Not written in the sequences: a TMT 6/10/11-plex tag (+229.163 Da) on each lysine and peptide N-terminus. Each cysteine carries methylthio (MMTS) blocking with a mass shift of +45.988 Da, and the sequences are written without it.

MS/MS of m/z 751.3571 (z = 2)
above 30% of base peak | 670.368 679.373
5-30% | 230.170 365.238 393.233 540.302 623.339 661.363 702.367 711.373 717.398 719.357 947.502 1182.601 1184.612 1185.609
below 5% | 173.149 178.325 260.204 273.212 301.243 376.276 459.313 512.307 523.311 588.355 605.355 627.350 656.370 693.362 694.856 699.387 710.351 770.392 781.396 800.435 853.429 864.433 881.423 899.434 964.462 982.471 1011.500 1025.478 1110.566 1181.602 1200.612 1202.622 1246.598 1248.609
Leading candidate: YFT[Phospho]EEM[Oxidation]K
Confidence: 99%
Lower-ranked matches: n/a
PTMs: phosphorylation on T3 and oxidation on M6
Precursor mass error: +1.3 ppm
Share of listed intensity explained: 35%
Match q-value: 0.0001
Source protein: Myomesin 2 (Myom2, Q14BI5)
Stretches of unproven order: none
Ions assigned:
376.276,y1
523.311,y2
781.396,y4
393.233,b1
540.302,b2
459.313,y2-CH4SO
588.355,y3-CH4SO
717.398,y4-CH4SO
864.433,y5-H3PO4
1011.500,y6-H3PO4
623.339,b3-H3PO4
881.423,b5-H3PO4
365.238,a1
512.307,a2
702.367,precursor-H3PO4 2+
719.357,precursor-CH4SO 2+
230.170,tag ion

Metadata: This sample is of Mus musculus origin. Sample conditions: strain: C57BL/6J; material: quadriceps muscle; extract: TiO2 phosphopeptide enrichment (acetyl-lysine flow-through); sex: male; mixed groups: young, aged, aged + Corylin, pooled reference. Enzymatic digestion was performed using trypsin. Instrument | Orbitrap Fusion Lumos.